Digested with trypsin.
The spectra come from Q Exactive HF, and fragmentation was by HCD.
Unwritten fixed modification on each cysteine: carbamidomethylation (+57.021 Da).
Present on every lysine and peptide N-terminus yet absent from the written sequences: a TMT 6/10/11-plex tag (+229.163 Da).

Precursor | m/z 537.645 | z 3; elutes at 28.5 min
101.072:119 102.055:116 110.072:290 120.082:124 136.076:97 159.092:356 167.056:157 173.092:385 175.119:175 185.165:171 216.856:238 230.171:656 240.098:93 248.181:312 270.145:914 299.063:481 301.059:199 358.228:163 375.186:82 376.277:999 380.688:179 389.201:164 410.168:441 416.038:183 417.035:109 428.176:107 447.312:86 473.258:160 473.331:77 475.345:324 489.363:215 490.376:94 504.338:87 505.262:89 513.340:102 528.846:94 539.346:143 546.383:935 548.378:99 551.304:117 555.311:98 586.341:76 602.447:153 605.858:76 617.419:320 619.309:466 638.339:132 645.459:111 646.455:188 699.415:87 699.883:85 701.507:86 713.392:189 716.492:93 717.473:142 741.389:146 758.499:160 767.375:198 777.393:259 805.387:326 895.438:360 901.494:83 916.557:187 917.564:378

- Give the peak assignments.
    376.277 y1 +K
  475.345 y2 +V
  546.383 y3 +A
  617.419 y4 +A
  716.492 y5 +V
  551.304 b3 +GYT
  638.339 b4 +S
  767.375 b5 +E
  895.438 b6 +Q
  101.072 immonium Q
  102.055 immonium E
  136.076 immonium Y
  230.171 whole tag

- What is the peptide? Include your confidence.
  GYTSEQVAAVK
Estimated probability: 99%

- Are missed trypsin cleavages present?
  Zero.